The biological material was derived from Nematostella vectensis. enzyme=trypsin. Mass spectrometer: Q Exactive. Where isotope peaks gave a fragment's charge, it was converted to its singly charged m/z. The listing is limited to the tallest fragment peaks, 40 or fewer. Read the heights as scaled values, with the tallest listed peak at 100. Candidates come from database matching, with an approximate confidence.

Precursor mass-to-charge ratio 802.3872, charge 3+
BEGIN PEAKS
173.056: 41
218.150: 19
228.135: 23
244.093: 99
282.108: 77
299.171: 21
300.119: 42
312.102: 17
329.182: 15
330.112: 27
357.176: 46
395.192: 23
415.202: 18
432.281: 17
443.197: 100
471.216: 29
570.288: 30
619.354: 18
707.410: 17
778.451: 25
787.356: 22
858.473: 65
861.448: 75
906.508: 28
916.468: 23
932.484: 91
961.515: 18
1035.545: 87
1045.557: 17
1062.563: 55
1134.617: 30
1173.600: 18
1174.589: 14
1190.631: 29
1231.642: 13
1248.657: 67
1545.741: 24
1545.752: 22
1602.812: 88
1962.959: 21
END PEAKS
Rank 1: C(+39.99)SVLMSAKPGC(+57.02)WIAGADINMLK [uncertain]
Precursor neutral mass: 2404.140 Da
Marked peaks:
861.45 → y8
932.48 → y9 +A
1045.56 → y10 +I
1231.64 → y11 +W
1545.75 → y14 +PGC(+57.02)
916.47 → y17²⁺ +SAK
1962.96 → y18 +M
330.11 → b3 +C(+39.99)SV
443.20 → b4 +L
312.10 → b3-H2O
415.20 → a4
244.09 → internal GAD
357.18 → internal GADI